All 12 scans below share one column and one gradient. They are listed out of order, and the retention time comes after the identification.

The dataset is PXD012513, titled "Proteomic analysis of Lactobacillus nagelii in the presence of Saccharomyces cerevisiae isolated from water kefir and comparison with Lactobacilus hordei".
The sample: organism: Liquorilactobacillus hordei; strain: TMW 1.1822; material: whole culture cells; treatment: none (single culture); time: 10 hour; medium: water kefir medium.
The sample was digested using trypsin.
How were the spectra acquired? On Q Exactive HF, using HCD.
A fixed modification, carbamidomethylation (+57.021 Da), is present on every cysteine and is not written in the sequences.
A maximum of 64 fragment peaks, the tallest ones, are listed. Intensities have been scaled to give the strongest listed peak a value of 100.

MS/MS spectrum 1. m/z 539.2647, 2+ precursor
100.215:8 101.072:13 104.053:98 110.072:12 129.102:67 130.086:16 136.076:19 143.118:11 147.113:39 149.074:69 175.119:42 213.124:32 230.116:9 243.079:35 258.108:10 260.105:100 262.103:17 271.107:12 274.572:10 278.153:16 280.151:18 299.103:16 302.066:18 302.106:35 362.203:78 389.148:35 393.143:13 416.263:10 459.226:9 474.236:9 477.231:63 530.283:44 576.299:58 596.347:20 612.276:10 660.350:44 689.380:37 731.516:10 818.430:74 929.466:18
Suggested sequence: MQEIVN[Deamidated]SGAK - secure
What each peak is: b(2) (260.11) | immonium M (104.05) | y(4) (362.20) | y(8) (818.43) | y(1)-H2O (129.10) | y(5) (477.23) | y(6) (576.30) | y(1) (147.11) | y(7) (689.38) | b(3) (389.15) | b(2)-NH3 (243.08) | y(9)-NH3 (929.47) | y(1)-NH3 (130.09) | immonium Q (101.07) | int QE (258.11) | y(5)-H2O(2+) (230.12) | y(5)-H2O (459.23)
Elution time: 36.6 minutes

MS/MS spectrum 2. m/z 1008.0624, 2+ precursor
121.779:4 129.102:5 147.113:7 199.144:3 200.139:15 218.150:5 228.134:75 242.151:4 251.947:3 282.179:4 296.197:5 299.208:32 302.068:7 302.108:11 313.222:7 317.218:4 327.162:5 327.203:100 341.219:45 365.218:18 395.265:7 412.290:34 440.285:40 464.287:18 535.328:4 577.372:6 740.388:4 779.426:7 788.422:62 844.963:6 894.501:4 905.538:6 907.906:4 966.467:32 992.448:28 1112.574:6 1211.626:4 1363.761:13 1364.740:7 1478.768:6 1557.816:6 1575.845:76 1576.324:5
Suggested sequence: GAVVLPN[Deamidated]GTGKDQTVIVFAK - probable
What each peak is: b(4) (327.20) | y(15) (1575.85) | b(3) (228.13) | y(15)(2+) (788.42) | b(5) (440.29) | a(5) (412.29) | a(4) (299.21) | y(4) (464.29) | y(3) (365.22) | a(3) (200.14) | y(13) (1363.76) | y(1) (147.11) | y(15)-H2O (1557.82) | y(16)(2+) (844.96) | y(8) (905.54) | y(5) (577.37) | y(1)-H2O (129.10) | y(2) (218.15) | y(17)(2+) (894.50) | int VV (199.14)
Elution time: 83.1 minutes

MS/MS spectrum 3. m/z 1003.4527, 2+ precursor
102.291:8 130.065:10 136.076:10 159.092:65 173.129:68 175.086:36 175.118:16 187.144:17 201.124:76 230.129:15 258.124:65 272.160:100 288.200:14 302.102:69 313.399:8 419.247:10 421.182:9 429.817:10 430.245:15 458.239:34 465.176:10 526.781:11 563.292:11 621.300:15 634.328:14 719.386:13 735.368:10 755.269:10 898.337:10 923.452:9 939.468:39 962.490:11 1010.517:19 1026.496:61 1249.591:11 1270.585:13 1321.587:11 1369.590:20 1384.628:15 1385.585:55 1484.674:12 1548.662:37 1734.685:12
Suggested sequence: TVAWYDN[Deamidated]ESGFTAQM[Oxidation]IR - probable
What each peak is: b(3) (272.16) | b(2) (201.12) | a(2) (173.13) | int AW (258.12) | immonium W (159.09) | y(9) (1026.50) | y(12) (1385.59) | y(8) (939.47) | y(13) (1548.66) | b(4) (458.24) | y(1) (175.12) | b(5) (621.30) | int AW-CO (230.13) | a(4) (430.25) | y(2) (288.20) | y(5) (634.33) | y(11) (1270.59) | y(4) (563.29) | y(12)-CH4SO (1321.59) | immonium Y (136.08) | int WYD (465.18) | y(6) (735.37) | int AWY (421.18)
Elution time: 96.7 minutes

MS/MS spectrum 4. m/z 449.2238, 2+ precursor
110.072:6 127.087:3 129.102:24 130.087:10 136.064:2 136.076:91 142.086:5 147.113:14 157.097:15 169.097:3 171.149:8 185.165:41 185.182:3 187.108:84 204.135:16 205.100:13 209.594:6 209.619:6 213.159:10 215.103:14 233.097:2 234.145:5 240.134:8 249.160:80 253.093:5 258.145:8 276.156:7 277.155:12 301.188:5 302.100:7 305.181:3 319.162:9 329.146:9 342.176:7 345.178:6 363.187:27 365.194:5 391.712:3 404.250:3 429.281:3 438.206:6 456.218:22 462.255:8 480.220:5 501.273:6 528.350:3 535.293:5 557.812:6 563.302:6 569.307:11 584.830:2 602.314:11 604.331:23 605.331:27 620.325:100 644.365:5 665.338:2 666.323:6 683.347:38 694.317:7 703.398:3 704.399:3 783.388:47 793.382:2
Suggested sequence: DVNLHDGK - secure
What each peak is: a(2) (187.11) | y(6) (683.35) | y(1)-H2O (129.10) | y(4) (456.22) | y(2) (204.14) | b(2) (215.10) | y(1) (147.11) | y(5) (569.31) | y(1)-NH3 (130.09) | y(3) (319.16) | b(3) (329.15) | y(6)(2+) (342.18) | b(6) (694.32) | y(6)-NH3 (666.32) | y(4)-H2O (438.21) | immonium H (110.07) | int NLH (365.19) | int NLHD (480.22) | y(7)(2+) (391.71) | y(6)-H2O (665.34)
Elution time: 32.9 minutes

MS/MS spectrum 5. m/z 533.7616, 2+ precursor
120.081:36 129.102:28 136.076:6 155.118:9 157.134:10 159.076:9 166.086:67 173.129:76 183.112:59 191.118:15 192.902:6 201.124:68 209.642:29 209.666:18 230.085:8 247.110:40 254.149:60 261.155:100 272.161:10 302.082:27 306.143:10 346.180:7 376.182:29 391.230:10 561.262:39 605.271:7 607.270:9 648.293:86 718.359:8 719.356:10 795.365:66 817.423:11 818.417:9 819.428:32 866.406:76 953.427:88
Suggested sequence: ISAFSGQN[Deamidated]NK - probable
What each peak is: y(2) (261.16) | y(9) (953.43) | y(6) (648.29) | a(2) (173.13) | y(8) (866.41) | b(2) (201.12) | y(7) (795.37) | b(3)-H2O (254.15) | b(2)-H2O (183.11) | y(5) (561.26) | immonium F (120.08) | y(3) (376.18) | y(1)-H2O (129.10) | int SAF (306.14) | b(3) (272.16) | int SA (159.08)
Elution time: 35.4 minutes

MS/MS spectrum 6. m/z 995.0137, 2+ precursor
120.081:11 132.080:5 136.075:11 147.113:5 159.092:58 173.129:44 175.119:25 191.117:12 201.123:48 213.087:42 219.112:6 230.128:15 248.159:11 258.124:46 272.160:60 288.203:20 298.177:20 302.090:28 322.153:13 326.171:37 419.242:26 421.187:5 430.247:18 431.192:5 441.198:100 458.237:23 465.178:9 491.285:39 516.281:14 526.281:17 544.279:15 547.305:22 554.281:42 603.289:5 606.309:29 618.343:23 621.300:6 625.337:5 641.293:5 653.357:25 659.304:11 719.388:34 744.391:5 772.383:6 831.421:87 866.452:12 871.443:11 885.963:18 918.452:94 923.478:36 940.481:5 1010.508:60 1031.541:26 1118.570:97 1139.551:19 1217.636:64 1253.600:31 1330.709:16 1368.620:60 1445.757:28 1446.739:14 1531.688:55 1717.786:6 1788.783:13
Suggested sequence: FAPDIDIVSLSPQN[Deamidated]GSVTK - secure
What each peak is: int PDID (441.20) | y(11) (1118.57) | y(9) (918.45) | y(8) (831.42) | y(12) (1217.64) | int PDIDI (554.28) | y(5) (491.29) | int PDI (326.17) | y(6) (606.31) | y(14) (1445.76) | y(10) (1031.54) | int LSP (298.18) | y(17)(2+) (885.96) | y(13) (1330.71) | b(5) (544.28) | y(10)(2+) (516.28) | a(2) (191.12) | immonium F (120.08) | b(8) (871.44) | b(6) (659.30) | y(2) (248.16) | b(7) (772.38) | b(2) (219.11) | a(7) (744.39) | y(1) (147.11) | b(4) (431.19) | b(9)-H2O (940.48) | b(6)-H2O (641.29)
Elution time: 95.6 minutes

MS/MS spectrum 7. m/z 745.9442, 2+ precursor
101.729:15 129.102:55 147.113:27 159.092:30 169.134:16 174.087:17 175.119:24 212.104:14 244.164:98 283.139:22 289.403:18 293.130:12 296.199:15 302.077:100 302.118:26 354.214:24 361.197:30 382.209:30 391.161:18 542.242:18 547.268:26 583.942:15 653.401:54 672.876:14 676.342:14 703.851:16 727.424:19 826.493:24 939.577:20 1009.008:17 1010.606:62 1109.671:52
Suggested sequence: ANPVVAIVGRPNVGK - secure
What each peak is: y(10) (1010.61) | y(1)-H2O (129.10) | y(13)(2+) (653.40) | y(11) (1109.67) | b(4) (382.21) | y(1) (147.11) | y(8) (826.49) | a(4) (354.21) | b(3) (283.14) | y(9) (939.58) | y(7) (727.42) | int PVV (296.20)
Elution time: 63.4 minutes

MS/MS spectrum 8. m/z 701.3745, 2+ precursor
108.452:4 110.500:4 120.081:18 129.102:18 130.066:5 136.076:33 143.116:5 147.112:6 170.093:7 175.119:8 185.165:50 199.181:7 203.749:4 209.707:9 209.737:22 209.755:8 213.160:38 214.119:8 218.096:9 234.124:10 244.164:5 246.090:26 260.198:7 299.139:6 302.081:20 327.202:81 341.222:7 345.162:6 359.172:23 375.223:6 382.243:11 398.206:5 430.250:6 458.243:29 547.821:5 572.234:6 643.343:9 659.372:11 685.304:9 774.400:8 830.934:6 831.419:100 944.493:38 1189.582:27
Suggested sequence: IVNMIGN[Deamidated]GNIDLK - secure
What each peak is: y(8) (831.42) | b(3) (327.20) | a(2) (185.17) | b(2) (213.16) | y(9) (944.49) | b(4) (458.24) | y(11) (1189.58) | int NM (246.09) | int NMI (359.17) | y(1)-H2O (129.10) | y(6) (659.37) | int NM-CO (218.10) | y(7) (774.40) | int VN (214.12) | y(2) (260.20) | y(3) (375.22) | y(1) (147.11) | a(4) (430.25)
Elution time: 79.9 minutes

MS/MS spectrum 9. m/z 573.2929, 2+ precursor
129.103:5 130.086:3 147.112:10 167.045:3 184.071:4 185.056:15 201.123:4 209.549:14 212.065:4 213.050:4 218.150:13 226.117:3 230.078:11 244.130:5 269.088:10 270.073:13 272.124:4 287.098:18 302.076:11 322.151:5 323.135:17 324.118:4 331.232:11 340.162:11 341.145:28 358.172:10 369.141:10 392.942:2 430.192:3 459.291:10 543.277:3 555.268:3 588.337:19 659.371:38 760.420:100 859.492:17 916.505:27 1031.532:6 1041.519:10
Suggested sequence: NN[Deamidated]GVTAEQLAK - secure
What each peak is: y(7) (760.42) | y(6) (659.37) | y(9) (916.51) | y(5) (588.34) | b(3) (287.10) | y(8) (859.49) | y(2) (218.15) | b(3)-NH3 (270.07) | b(2) (230.08) | y(3) (331.23) | b(3)-H2O (269.09) | b(4)-NH3 (369.14) | y(1) (147.11) | y(4) (459.29) | y(10) (1031.53) | y(1)-H2O (129.10) | y(2)-NH3 (201.12) | int N[Deamidated]GV (272.12) | b(2)-H2O (212.07) | b(2)-NH3 (213.05) | int TAEQ (430.19) | y(1)-NH3 (130.09)
Elution time: 40.9 minutes

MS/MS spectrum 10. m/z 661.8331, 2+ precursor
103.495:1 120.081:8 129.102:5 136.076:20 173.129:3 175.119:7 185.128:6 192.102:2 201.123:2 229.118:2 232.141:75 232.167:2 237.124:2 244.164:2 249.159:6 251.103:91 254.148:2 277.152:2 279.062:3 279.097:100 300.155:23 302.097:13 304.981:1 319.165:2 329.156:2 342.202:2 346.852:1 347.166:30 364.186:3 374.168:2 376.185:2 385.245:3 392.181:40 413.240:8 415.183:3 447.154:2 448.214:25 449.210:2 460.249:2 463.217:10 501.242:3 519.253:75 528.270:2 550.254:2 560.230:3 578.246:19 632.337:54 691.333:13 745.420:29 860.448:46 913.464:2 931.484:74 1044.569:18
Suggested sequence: DYIADLIATN[Deamidated]GR - secure
What each peak is: b(2) (279.10) | a(2) (251.10) | y(5) (519.25) | y(2) (232.14) | y(9) (931.48) | y(6) (632.34) | y(8) (860.45) | b(3) (392.18) | y(3) (347.17) | y(7) (745.42) | y(4) (448.21) | int IAD (300.16) | immonium Y (136.08) | b(5) (578.25) | y(10) (1044.57) | b(6) (691.33) | b(4) (463.22) | int IADL (413.24) | y(1) (175.12) | int IA (185.13) | b(5)-H2O (560.23) | a(3) (364.19) | y(5)-H2O (501.24) | int DL (229.12) | int DL-CO (201.12) | y(3)-H2O (329.16) | a(5) (550.25) | b(3)-H2O (374.17) | int DLI (342.20)
Elution time: 90.6 minutes

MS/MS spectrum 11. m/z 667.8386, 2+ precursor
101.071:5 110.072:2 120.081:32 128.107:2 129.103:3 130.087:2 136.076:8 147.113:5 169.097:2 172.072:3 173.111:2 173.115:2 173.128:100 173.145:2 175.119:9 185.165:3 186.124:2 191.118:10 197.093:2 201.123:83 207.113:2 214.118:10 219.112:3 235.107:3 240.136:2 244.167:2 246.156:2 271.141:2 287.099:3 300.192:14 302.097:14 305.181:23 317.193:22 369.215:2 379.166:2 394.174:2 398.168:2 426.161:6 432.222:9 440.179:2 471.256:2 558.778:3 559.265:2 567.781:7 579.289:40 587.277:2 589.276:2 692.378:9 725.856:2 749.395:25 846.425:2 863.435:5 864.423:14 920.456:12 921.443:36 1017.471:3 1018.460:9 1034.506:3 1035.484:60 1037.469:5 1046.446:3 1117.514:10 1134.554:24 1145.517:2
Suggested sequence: SIVNGN[Deamidated]GIFDAAR - secure
What each peak is: a(2) (173.13) | b(2) (201.12) | y(10) (1035.48) | y(5) (579.29) | y(9) (921.44) | immonium F (120.08) | y(7) (749.40) | y(11) (1134.55) | y(3) (317.19) | b(3) (300.19) | y(8) (864.42) | int VN (214.12) | y(1) (175.12) | y(6) (692.38) | y(4) (432.22) | y(10)-NH3 (1018.46) | y(11)(2+) (567.78) | int NGN[Deamidated] (287.10) | y(11)-H2O(2+) (558.78) | int NG (172.07) | y(10)-H2O (1017.47) | int VN-CO (186.12) | y(11)-NH3(2+) (559.27) | y(2) (246.16) | b(5) (471.26) | int VNG (271.14)
Elution time: 78.6 minutes

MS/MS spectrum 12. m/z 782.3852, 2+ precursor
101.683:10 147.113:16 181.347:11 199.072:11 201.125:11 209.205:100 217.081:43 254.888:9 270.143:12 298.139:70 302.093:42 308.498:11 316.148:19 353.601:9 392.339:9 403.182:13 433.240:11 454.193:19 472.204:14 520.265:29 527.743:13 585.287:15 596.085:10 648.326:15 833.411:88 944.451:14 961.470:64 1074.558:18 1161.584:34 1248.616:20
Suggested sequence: DTVSSLQGQQSSAQK - secure
What each peak is: y(8) (833.41) | b(3)-H2O (298.14) | y(9) (961.47) | b(2) (217.08) | y(11) (1161.58) | y(12) (1248.62) | b(3) (316.15) | y(10) (1074.56) | y(1) (147.11) | y(6) (648.33) | b(6)-H2O (585.29) | y(9)-NH3 (944.45) | b(5)-H2O (472.20) | b(4) (403.18) | b(2)-H2O (199.07) | int TV (201.13) | y(4) (433.24)
Elution time: 33.8 minutes